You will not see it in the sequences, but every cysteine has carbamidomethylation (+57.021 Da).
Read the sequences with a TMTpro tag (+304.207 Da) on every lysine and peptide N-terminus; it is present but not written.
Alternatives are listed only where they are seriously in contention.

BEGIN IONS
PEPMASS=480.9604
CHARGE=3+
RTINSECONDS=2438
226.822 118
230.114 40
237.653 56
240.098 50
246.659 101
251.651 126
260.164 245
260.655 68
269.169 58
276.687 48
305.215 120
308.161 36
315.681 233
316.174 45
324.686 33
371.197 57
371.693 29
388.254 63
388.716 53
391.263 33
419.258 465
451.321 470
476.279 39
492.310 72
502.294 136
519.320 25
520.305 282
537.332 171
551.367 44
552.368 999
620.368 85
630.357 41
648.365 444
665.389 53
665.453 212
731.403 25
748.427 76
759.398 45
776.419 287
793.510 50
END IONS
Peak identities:
451.321 y1
552.368 y2
276.687 y2²⁺
665.453 y3
793.510 y4
419.258 b1
520.305 b2
648.365 b3
776.419 b4
388.254 y4-H2O²⁺
502.294 b2-H2O
630.357 b3-H2O
759.398 b4-NH3
391.263 a1
492.310 a2
620.368 a3
748.427 a4
230.114 int. TQ
305.215 tag ion
Leading candidate: NTQQITK (99%)
Bonds covered: 6 of 6
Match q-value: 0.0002
Protein's organism: Bdellovibrio bacteriovorus

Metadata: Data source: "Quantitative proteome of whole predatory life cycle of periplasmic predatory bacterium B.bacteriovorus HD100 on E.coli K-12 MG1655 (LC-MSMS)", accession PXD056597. Sample species: Bdellovibrio bacteriovorus HD100. Experimental condition: strain: HD100 and K-12 MG1655; material: cell pellet; genotype: wild type; medium: Ca/HEPES buffer. For digestion, trypsin was used. Instrument of acquisition: Orbitrap Fusion Lumos.